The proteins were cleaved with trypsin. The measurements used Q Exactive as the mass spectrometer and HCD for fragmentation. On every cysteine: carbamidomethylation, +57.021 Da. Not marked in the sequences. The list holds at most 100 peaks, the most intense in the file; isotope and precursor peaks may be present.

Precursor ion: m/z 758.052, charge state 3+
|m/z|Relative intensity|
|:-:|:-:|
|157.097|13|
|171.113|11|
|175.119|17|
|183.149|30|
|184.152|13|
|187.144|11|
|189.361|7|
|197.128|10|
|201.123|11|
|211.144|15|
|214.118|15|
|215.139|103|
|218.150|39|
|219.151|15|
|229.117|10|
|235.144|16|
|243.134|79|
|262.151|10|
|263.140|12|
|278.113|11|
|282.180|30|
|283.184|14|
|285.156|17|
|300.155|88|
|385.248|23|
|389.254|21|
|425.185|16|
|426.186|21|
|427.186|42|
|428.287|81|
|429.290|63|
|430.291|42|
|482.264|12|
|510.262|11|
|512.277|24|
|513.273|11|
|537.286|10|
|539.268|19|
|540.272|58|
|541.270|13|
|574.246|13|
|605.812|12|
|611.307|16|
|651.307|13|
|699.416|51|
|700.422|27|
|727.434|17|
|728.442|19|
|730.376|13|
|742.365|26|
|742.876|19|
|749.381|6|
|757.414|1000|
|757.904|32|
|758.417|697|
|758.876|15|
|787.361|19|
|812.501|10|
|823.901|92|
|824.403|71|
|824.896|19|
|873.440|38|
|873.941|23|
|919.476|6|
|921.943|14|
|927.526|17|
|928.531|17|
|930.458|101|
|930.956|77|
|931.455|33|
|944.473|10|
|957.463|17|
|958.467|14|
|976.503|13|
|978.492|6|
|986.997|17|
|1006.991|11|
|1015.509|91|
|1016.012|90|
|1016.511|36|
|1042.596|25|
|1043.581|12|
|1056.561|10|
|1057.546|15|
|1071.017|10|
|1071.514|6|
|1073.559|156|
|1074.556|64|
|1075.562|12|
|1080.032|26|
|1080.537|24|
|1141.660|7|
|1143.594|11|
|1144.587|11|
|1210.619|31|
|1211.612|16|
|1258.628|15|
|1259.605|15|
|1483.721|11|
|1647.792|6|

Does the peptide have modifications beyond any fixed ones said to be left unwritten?
No, none.

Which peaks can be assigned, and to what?
ion	m/z
y1	175.119
y3	389.254
y8	919.476
y9	976.503
y10	1073.559
y10^2	537.286
y11	1210.619
y11^2	605.812
y13	1483.721
y13^2	742.365
y14^2	823.901
y15^2	873.440
y16^2	930.458
y17^2	986.997
y18^2	1015.509
y19^2	1080.032
b2	243.134
b3	300.155
y16-NH3^2	921.943
y17-NH3^2	978.492
y18-NH3^2	1006.991
y19-H2O^2	1071.017
a2	215.139
int(GI)	171.113
int(SI)	201.123
int(NV)	214.118
int(DL)	229.117
int(VY-CO)	235.144
int(VY)	263.140
int(GIN)	285.156
int(YCLH)	574.246
y14^2 isotope	824.403
y15^2 isotope	873.941
y16^2 isotope	930.956
y16^2 2nd isotope	931.455
y18^2 isotope	1016.012
y18^2 2nd isotope	1016.511
y19-H2O^2 isotope	1071.514
y10 isotope	1074.556
y10 2nd isotope	1075.562
y19^2 isotope	1080.537
y11 isotope	1211.612

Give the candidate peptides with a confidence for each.
IEGINVYCLHPGSINTDLTR, confident, 99%

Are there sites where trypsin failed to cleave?
No site was missed.

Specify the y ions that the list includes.
y1, y3, y8, y9, y10, y11, y13, y14, y15, y16, y17, y18 and y19.

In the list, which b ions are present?
b2 and b3.

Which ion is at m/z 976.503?
The ion at m/z 976.503 is y9, corresponding to the last 9 residues (GSINTDLTR), charge 1+.